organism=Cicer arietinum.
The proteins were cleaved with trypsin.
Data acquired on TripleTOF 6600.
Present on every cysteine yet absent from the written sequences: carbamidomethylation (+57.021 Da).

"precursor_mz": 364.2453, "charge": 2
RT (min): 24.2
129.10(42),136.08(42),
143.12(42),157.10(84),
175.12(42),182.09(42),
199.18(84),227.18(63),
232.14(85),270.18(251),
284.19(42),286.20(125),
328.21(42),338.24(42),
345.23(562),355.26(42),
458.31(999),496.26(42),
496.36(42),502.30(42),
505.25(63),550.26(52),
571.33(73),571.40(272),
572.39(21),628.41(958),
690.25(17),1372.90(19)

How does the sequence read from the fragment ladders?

Since the precursor at m/z 364.2453 has charge 2+, its neutral mass is 726.476 Da.

Here is the y series, read from the C-terminus and starting from water plus a proton (19.018):
y1 175.12: +156.10 = R
y2 232.14: +57.02 = G
y3 345.23: +113.09 = L/I
y4 458.31: +113.08 = L/I
y5 571.40: +113.09 = L/I
y6 628.41: +57.01 = G
Gap between the last y ion and the whole peptide (MH+): 99.07 = V

b series, N-terminal residue first, counted from a proton (1.007):
b? 157.10: +156.09 = a gap consistent with R, or G + V
b? 270.18: +113.08 = L/I

Matched to VGIIIGR, 726.475 Da calc. Note that the steps do not separate L from I.

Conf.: very strong
Assignments:
  129.10 a2
  157.10 b2
  175.12 y1
  227.18 int II
  232.14 y2
  270.18 b3
  286.20 y5²⁺
  345.23 y3
  458.31 y4
  571.40 y5
  628.41 y6